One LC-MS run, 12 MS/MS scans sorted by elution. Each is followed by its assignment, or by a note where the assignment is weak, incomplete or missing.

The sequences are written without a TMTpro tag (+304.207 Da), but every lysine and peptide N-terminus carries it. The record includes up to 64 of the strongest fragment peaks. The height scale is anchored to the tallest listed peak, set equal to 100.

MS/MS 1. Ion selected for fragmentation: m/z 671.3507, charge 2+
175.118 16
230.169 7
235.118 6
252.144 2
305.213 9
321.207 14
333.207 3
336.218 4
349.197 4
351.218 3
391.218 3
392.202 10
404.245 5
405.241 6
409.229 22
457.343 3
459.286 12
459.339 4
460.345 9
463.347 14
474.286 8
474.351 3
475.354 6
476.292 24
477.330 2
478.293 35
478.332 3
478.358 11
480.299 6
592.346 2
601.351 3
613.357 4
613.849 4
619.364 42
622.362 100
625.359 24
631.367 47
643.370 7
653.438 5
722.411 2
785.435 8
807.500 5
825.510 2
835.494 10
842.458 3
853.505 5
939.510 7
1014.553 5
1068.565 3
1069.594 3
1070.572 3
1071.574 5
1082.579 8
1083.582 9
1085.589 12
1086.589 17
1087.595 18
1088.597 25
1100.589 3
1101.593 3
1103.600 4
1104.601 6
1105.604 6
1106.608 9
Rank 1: PGPS[Phospho]PLPHR - 0.99
Mass error: -4.3 ppm | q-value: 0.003
Matched peaks: y1 175.118, whole tag 305.213, y3-H2O 391.218, y3-NH3 392.202, y3 409.229, b2 459.286, y5 619.364, p-H3PO4^2 622.362, b4-H3PO4 625.359, b5-H3PO4 722.411, y7-H3PO4 785.435, b6-H3PO4 835.494, y8-H3PO4 842.458, b8-H3PO4 1069.594

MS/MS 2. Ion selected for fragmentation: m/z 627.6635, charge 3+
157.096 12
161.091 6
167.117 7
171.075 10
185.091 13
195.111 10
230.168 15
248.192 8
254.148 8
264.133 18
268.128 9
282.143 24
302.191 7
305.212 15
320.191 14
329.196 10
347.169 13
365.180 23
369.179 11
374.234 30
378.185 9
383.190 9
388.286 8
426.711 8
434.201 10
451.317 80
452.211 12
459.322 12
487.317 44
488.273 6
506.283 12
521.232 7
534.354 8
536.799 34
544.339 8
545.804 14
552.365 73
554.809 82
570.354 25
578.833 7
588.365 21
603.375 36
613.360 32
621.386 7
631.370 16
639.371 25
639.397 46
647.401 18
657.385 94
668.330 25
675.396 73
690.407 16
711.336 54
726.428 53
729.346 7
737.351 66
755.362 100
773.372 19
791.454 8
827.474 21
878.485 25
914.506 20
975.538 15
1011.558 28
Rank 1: S[Phospho]ITSPPSTSSTK - 0.98
Mass error: -5.4 ppm | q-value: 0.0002
Matched peaks: SP-CO internal 157.096, PP-CO internal 167.117, SP internal 185.091, PP internal 195.111, SPP-H2O internal 264.133, SPP internal 282.143, whole tag 305.212, TSPP internal 383.190, y1 451.317, b2-H3PO4 487.317, y7^2 506.283, y2-H2O 534.354, y8-H2O^2 545.804, y2 552.365, y8^2 554.809, b3-H3PO4 588.365, y3-H2O 621.386, y3 639.397, b3-H2O 668.330, b4-H3PO4 675.396, y4 726.428, b4-H2O 755.362, b4 773.372, y5 827.474, y6 914.506, y7 1011.558

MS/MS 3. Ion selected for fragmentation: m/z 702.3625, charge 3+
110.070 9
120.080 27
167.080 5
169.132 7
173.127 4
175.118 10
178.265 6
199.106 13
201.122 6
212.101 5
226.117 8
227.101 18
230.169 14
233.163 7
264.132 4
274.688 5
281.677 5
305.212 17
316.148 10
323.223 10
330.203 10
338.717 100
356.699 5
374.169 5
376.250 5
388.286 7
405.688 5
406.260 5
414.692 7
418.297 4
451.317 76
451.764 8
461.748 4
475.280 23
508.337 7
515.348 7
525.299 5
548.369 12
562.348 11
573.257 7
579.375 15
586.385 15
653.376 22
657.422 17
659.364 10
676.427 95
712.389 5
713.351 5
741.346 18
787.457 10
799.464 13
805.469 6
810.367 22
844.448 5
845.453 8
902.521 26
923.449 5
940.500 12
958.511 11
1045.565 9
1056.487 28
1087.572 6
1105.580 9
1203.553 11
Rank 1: TS[Phospho]PASLDFPEPQK - 0.99
Mass error: -3.9 ppm | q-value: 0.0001
Matched peaks: imm. F 120.080, SL-CO internal 173.127, PE-CO internal 199.106, SL internal 201.122, PQ internal 226.117, PE internal 227.101, y2-NH3^2 281.677, whole tag 305.212, SLD internal 316.148, y3-NH3^2 330.203, y3^2 338.717, FPE internal 374.169, b1 406.260, y1 451.317, y5^2 451.764, b2-H3PO4 475.280, y6^2 525.299, y2-NH3 562.348, b2 573.257, y2 579.375, y3 676.427, a4 713.351, b4 741.346, y4-H2O 787.457, y4 805.469, b5-H2O 810.367, y5 902.521, b6-H2O 923.449, b7-H3PO4 958.511, b7 1056.487, b8-H3PO4 1105.580, b8 1203.553

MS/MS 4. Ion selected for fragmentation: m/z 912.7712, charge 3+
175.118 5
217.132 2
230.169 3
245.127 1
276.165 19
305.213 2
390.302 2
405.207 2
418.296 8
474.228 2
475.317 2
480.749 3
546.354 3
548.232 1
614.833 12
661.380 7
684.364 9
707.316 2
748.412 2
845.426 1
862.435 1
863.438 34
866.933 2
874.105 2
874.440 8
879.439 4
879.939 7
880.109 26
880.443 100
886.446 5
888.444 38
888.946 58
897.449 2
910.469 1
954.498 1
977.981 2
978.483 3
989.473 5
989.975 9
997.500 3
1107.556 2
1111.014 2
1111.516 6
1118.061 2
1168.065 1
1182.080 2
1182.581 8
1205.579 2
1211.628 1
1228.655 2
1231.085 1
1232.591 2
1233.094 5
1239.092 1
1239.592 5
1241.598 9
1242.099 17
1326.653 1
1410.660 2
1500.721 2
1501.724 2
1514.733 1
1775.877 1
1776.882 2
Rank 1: LGADSDPFSTDTLSSRPLS[Phospho]ETR - 0.95
Mass error: -2.1 ppm | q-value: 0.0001
Matched peaks: y1 175.118, PF-CO internal 217.132, PF internal 245.127, y2 276.165, whole tag 305.213, a1 390.302, y3 405.207, b1 418.296, y4-H3PO4 474.228, b2 475.317, b3 546.354, PFSTD internal 548.232, y11-H3PO4^2 614.833, b4 661.380, y6-H3PO4 684.364, b5 748.412, b6-H2O 845.426, b6 863.438, p-H3PO4^3 880.109, y16-H3PO4^2 888.444, y16-H3PO4^2+i 888.946, b16^2 977.981, b16^2+i 978.483, y18-H3PO4^2 989.473, y18-H3PO4^2+i 989.975, b8 1107.556, y21-H3PO4^2 1111.014, y21-H3PO4^2+i 1111.516, b20-H3PO4^2 1182.080, y11-H3PO4 1228.655, b11 1410.660, y16-H3PO4 1775.877, y16-H3PO4+i 1776.882

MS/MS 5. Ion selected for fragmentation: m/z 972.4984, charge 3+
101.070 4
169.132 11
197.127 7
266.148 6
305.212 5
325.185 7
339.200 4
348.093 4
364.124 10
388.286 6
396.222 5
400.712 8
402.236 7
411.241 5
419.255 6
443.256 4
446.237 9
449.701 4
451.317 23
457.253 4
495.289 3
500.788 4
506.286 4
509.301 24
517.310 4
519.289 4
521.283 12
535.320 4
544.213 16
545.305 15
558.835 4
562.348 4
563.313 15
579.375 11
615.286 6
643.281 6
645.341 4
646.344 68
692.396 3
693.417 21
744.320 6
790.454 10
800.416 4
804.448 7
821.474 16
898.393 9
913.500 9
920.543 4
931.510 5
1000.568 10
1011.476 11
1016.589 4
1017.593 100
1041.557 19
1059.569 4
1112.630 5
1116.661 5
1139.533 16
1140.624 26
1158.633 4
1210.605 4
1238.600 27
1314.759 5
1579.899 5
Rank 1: NSGT[Phospho]PGLQVPVS[Phospho]PTVPVQNQK - 0.95
Mass error: -4.0 ppm | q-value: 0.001
Matched peaks: imm. Q 101.070, VP-CO internal 169.132, VP internal 197.127, whole tag 305.212, QVP internal 325.185, PVS[Phospho] internal 364.124, PGLQ internal 396.222, y4^2 411.241, b1 419.255, y1 451.317, PGLQV internal 495.289, y6-NH3^2 500.788, b2 506.286, y6^2 509.301, y7^2 558.835, y2-NH3 562.348, b3 563.313, y2 579.375, b4-H3PO4 646.344, y10-H3PO4^2 692.396, y3 693.417, b4 744.320, y12-H3PO4^2 790.454, b6-H3PO4 800.416, y4-NH3 804.448, y4 821.474, b6 898.393, b7-H3PO4 913.500, y5 920.543, y6-NH3 1000.568, b7 1011.476, y6 1017.593, b8-H3PO4 1041.557, y7 1116.661, b8 1139.533, b9-H3PO4 1140.624, a9 1210.605, b9 1238.600, y9 1314.759, y12-H3PO4 1579.899

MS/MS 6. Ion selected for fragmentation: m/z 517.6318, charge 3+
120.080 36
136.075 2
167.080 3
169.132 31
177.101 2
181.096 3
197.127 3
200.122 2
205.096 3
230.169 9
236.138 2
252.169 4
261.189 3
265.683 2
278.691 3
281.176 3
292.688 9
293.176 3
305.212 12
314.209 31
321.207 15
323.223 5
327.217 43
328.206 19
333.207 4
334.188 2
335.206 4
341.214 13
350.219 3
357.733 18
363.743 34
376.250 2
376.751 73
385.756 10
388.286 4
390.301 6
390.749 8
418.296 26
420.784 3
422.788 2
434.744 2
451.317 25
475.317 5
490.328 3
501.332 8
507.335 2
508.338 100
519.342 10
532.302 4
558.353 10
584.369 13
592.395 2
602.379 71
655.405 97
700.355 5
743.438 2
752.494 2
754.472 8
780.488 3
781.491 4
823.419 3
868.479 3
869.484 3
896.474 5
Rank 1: LTT[Phospho]PVFGK - 0.98
Mass error: -2.0 ppm | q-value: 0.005
Matched peaks: imm. F 120.080, PV-CO internal 169.132, FG-CO internal 177.101, PV internal 197.127, FG internal 205.096, whole tag 305.212, y3^2 328.206, a1 390.301, b1 418.296, y1 451.317, y2-H2O 490.328, b2-H2O 501.332, y2 508.338, b2 519.342, b3-H3PO4 602.379, y3 655.405, b3 700.355, y4 754.472, a5 868.479, a5+i 869.484, b5 896.474

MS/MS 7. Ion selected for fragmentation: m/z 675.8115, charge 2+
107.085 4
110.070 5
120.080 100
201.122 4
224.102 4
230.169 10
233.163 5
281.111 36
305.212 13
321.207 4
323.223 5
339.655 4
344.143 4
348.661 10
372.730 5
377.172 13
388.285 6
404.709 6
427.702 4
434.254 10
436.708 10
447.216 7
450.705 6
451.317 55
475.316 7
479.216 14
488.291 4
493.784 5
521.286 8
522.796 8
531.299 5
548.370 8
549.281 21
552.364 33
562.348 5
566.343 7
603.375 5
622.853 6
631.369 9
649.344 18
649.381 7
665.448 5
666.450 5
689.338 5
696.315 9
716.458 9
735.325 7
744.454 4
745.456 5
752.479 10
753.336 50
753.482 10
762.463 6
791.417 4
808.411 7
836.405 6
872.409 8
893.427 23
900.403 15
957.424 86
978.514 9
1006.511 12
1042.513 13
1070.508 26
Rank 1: EDM[Oxidation]GFGLFD - 0.99
Mass error: -3.7 ppm
Matched peaks: imm. F 120.080, y2 281.111, whole tag 305.212, b1 434.254, a2 521.286, b2 549.281, b4-CH4SO 689.338, b3 696.315, b4-H2O 735.325, b4 753.336, b5-CH4SO 836.405, a5 872.409, b6-CH4SO 893.427, b5 900.403, b6 957.424, b7-CH4SO 1006.511, a7 1042.513, b7 1070.508

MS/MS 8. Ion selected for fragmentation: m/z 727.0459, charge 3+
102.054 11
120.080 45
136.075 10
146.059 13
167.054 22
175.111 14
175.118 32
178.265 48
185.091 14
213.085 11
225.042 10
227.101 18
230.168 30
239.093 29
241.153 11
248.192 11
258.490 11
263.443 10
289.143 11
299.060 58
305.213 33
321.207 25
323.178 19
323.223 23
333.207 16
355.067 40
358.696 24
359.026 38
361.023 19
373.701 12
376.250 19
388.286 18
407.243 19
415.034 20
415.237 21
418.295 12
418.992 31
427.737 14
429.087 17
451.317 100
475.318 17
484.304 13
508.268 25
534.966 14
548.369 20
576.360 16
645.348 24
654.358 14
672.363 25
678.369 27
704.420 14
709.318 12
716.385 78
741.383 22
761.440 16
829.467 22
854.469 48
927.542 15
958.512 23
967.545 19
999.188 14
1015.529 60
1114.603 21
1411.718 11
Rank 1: PQDALEGVILS[Phospho]PSLEAR - 0.95
Mass error: -4.6 ppm | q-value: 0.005
Matched peaks: imm. E 102.054, y1 175.118, whole tag 305.213, y8-H3PO4^2 427.737, b3 645.348, y6-H2O 654.358, y6 672.363, b4 716.385, y7-H3PO4 741.383, b5 829.467, y8-H3PO4 854.469, b6 958.512, y9-H3PO4 967.545, b7 1015.529, b8 1114.603

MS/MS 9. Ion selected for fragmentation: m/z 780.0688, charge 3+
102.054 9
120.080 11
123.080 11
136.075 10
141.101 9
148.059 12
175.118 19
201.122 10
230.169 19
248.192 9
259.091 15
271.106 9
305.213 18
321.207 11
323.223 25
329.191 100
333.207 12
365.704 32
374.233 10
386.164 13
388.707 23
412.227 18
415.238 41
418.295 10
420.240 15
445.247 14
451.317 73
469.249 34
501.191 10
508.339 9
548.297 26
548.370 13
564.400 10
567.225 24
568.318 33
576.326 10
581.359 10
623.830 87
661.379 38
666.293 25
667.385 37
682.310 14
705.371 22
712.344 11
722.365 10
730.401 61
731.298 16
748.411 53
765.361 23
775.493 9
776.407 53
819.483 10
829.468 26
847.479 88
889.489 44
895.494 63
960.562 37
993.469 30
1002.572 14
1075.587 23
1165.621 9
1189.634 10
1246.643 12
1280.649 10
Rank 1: DQLSVLDNGVDIVVGT[Phospho]PGR - 0.99
Mass error: -2.4 ppm | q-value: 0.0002
Matched peaks: y1 175.118, LS internal 201.122, whole tag 305.213, y3 329.191, DNGV internal 386.164, y4-H3PO4 412.227, b1 420.240, y5-H3PO4 469.249, b2 548.297, y5 567.225, y6-H3PO4 568.318, b3 661.379, y6 666.293, y7-H3PO4 667.385, b4-H2O 730.401, b4 748.411, y7 765.361, a5 819.483, b5-H2O 829.468, b5 847.479, y9-H3PO4 895.494, b6 960.562, y9 993.469, b7 1075.587, y12-H3PO4 1165.621, b8 1189.634, b9 1246.643, y13-H3PO4 1280.649

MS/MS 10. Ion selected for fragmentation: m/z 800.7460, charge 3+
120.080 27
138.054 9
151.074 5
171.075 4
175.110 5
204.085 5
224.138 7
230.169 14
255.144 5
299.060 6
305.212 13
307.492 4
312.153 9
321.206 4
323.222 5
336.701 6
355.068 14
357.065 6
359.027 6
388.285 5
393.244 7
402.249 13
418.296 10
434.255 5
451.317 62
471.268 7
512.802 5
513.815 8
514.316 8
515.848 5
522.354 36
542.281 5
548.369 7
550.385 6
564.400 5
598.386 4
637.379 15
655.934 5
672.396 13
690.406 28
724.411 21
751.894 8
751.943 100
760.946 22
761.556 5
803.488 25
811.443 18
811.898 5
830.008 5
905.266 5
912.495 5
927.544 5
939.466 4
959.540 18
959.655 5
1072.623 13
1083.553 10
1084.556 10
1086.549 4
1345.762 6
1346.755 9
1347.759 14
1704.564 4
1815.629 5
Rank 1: LGNTISS[Phospho]LFGGGTSSDAK - 0.55 or LGNTIS[Phospho]SLFGGGTSSDAK - 0.45
Matched peaks (best match): imm. F 120.080, whole tag 305.212, b1 418.296, y1 451.317, y2 522.354, y9^2 542.281, y3 637.379, b4-H2O 672.396, b4 690.406, y4 724.411, b5 803.488, y5 811.443, y6 912.495, b7-H3PO4 959.540, b8-H3PO4 1072.623, y9 1083.553, y9+i 1084.556

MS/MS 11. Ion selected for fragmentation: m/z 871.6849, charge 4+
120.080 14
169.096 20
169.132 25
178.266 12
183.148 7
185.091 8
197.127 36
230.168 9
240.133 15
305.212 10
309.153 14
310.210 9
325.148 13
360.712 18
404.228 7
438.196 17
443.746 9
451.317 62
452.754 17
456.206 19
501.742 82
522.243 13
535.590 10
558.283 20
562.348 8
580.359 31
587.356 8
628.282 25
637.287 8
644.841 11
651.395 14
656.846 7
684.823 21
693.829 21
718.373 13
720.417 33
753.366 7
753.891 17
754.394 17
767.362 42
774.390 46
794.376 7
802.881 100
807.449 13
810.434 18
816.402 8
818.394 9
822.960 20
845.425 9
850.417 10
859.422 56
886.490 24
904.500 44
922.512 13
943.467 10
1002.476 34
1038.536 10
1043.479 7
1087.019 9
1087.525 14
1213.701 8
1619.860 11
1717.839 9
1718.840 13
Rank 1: RGSGS[Phospho]VDETLFALPAASEPVIPSS[Phospho]AEK - 0.55 or RGS[Phospho]GSVDETLFALPAASEPVIPSS[Phospho]AEK - 0.40
Matched peaks (best match): imm. F 120.080, PA internal 169.096, PV-CO internal 169.132, PS internal 185.091, PV internal 197.127, PAA internal 240.133, whole tag 305.212, PVI internal 310.210, y4-H3PO4^2 360.712, y5-H3PO4^2 404.228, y1 451.317, y6-H3PO4^2 452.754, PAASE internal 456.206, y6^2 501.742, b7^2 522.243, y7^2 558.283, y2-H2O 562.348, y2 580.359, b3-H2O 587.356, b9-H2O^2 628.282, b9^2 637.287, b10-H3PO4^2 644.841, y3 651.395, b10-H2O^2 684.823, b10^2 693.829, b11-H3PO4^2 718.373, y4-H3PO4 720.417, b12-H3PO4^2 753.891, b12-H3PO4^2+i 754.394, b11^2 767.362, b12^2 802.881, y5-H3PO4 807.449, b13-H3PO4^2 810.434, y4 818.394, b13-H2O^2 850.417, b13^2 859.422, y6-H3PO4 904.500, b15^2 943.467, y6 1002.476, b7 1043.479, b18^2 1087.019, b18^2+i 1087.525, y9-H3PO4 1213.701, b13-H3PO4 1619.860, b13 1717.839, b13+i 1718.840

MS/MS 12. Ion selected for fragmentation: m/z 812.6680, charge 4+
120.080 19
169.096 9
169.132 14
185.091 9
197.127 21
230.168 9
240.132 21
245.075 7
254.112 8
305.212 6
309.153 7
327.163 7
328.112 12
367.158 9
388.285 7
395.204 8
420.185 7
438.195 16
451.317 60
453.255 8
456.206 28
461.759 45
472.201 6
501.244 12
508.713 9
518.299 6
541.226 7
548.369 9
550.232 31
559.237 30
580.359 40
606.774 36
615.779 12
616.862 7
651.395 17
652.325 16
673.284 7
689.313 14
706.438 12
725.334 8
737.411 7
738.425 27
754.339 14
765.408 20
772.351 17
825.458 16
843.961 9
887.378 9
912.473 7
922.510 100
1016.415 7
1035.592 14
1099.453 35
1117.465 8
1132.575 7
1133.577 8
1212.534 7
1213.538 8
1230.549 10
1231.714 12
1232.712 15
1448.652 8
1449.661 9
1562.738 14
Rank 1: GS[Phospho]GSVDETLFALPAASEPVIPSSAEK - 0.80 or GSGS[Phospho]VDETLFALPAASEPVIPSSAEK - 0.10
Matched peaks (best match): imm. F 120.080, PA internal 169.096, PV-CO internal 169.132, PS internal 185.091, PV internal 197.127, PAA internal 240.132, DE internal 245.075, whole tag 305.212, PAAS internal 327.163, y1 451.317, PAASE internal 456.206, y6^2 461.759, PSSAE internal 472.201, y7^2 518.299, y2 580.359, y3 651.395, b4 673.284, y4 738.425, b5-H2O 754.339, b5 772.351, y5 825.458, y14^2 843.961, b6 887.378, y6 922.510, b7 1016.415, y7 1035.592, b8-H2O 1099.453, b8 1117.465, b9-H3PO4 1132.575, b9-H3PO4+i 1133.577, b9-H2O 1212.534, b9-H2O+i 1213.538, b9 1230.549, y9 1231.714, y9+i 1232.712, b11 1448.652, b11+i 1449.661

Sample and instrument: Phosphoproteomics runs (pSer/pThr/pTyr) of TMT-labelled multiplexed samples, acquired in several TMT batches, each fractionated before LC-MS. Conditions of this sample: fraction: 7. The digestion used trypsin. MS2 fragmentation method: HCD.